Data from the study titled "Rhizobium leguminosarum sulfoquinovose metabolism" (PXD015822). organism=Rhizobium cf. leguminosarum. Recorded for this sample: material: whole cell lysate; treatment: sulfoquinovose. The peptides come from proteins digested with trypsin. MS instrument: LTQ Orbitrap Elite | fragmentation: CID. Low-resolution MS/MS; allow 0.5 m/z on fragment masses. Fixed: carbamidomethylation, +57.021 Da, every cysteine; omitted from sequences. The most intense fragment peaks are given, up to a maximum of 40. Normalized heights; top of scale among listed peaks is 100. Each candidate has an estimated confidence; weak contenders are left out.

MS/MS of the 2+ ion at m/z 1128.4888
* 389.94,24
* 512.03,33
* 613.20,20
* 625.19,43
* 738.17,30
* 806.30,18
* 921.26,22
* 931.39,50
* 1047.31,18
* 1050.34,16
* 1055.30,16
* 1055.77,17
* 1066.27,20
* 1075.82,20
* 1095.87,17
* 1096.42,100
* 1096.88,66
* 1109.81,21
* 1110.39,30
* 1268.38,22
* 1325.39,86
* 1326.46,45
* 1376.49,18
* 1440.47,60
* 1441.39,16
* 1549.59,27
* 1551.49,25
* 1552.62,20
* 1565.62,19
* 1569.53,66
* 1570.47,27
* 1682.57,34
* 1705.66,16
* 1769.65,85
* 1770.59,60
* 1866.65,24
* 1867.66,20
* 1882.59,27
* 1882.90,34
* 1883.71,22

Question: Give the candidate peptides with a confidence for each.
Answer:
- YPIISIEDGM(ox)AEDDWDGWK - 99%

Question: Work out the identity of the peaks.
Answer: y11 (1325.39), y15 (1769.65), y13 (1569.53), y12 (1440.47), y15 13C (1770.59), b8 (931.39), y11 13C (1326.46), y14 (1682.57), y16 (1882.90), y13 13C (1570.47), y13-H2O (1551.49), b16 (1866.65), y3 (389.94), y7 (921.26), y16 13C (1883.71), y10 (1268.38), b16 13C (1867.66), y13-H2O 13C (1552.62), b14 (1565.62), y6 (806.30), y18(2+) (1047.31), y8 (1050.34), y12 13C (1441.39)

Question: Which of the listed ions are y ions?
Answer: y3, y6, y7, y8, y10, y11, y12, y13, y14, y15, y16 and y18.

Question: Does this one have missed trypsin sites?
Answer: Zero missed sites.

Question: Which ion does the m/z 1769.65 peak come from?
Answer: You are looking at y15 at m/z 1769.65, which corresponds to the last 15 residues (SIEDGMAEDDWDGWK), charge 1+.

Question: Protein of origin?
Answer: Enolase (eno, B5ZNA1, Rhizobium leguminosarum), residues 278 to 296; the same sequence is also encoded elsewhere (other genes: 1).